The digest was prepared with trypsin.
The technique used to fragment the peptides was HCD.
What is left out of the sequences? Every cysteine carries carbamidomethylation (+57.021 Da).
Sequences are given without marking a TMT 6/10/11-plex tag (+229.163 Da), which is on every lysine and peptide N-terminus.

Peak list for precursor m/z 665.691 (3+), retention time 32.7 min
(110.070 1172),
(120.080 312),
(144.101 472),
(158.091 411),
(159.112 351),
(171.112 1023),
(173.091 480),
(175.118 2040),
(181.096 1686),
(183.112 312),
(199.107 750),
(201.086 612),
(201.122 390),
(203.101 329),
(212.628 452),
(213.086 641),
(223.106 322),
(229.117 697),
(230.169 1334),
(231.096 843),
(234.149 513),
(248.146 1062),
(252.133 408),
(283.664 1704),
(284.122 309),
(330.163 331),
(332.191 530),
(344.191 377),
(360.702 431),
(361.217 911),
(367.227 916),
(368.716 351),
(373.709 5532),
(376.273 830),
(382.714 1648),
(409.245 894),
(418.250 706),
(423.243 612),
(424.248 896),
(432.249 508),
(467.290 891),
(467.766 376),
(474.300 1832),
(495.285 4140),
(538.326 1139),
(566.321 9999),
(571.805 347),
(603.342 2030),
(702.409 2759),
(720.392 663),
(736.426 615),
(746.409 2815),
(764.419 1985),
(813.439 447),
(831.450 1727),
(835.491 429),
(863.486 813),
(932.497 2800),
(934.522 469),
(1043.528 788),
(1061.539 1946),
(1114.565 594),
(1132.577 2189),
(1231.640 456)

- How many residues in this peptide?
  17 residues.

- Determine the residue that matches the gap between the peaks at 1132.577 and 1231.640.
  The gap equals 99.063 and corresponds to valine (V), which has a residue mass of 99.068.

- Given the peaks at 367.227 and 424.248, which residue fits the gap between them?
  The residue mass of glycine (G) is 57.021, which matches the gap of 57.021.

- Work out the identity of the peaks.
  * 566.32 = b4
* 373.71 = b6-18^2+
* 495.29 = b3
* 746.41 = b6-18
* 932.50 = y8
* 702.41 = y6
* 1132.58 = y10
* 175.12 = y1
* 603.34 = y5
* 764.42 = b6
* 1061.54 = y9
* 474.30 = y4
* 831.45 = y7
* 283.66 = b4^2+
* 181.10 = internal PT-18
* 382.71 = b6^2+
* 230.17 = whole tag
* 110.07 = immonium H
* 538.33 = a4
* 248.15 = b3^2+
* 171.11 = internal VA
* 367.23 = b1
* 361.22 = y3
* 424.25 = b2
* 467.29 = a3
* 231.10 = internal ET
* 863.49 = b7
* 1043.53 = y9-18
* 199.11 = internal PT
* 229.12 = internal EV
* 213.09 = internal ET-18
* 736.43 = a6
* 423.24 = b7-18^2+
* 201.09 = internal AE
* 1114.57 = y10-18
* 332.19 = b5^2+
* 432.25 = b7^2+
* 173.09 = internal AE-28
* 934.52 = b8
* 1231.64 = y11
* 212.63 = b2^2+
* 813.44 = y7-18
* 835.49 = a7
* 158.09 = y1-17
* 201.12 = internal TV
* 344.19 = y3-17
* 467.77 = b8^2+
* 330.16 = internal TEV
* 203.10 = internal ET-28
* 183.11 = internal TV-18

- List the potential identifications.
  HGAAPTVAETEVELSVR (99%)

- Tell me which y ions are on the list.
  y1, y3, y4, y5, y6, y7, y8, y9, y10 and y11.

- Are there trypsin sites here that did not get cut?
  None were missed.